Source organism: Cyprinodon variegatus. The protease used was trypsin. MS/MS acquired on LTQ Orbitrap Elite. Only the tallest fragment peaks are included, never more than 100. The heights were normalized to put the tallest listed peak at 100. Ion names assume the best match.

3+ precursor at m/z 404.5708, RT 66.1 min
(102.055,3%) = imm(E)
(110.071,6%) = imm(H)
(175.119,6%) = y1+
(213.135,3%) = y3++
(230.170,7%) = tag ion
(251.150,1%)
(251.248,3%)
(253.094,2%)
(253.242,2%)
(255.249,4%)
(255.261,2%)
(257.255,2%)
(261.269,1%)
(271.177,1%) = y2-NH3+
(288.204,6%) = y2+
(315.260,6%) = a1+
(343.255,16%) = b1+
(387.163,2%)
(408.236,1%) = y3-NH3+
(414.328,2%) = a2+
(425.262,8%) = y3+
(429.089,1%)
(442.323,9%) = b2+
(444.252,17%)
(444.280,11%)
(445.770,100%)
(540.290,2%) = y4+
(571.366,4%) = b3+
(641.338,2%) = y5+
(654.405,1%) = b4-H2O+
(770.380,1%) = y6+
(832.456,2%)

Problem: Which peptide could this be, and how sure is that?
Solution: {"[+229.1629]-LVETDHLR": "secure"}

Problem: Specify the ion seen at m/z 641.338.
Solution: The peak at m/z 641.338 is y5+: the last 5 residues (TDHLR), charge 1+.

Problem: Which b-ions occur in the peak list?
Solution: b1, b2 and b3.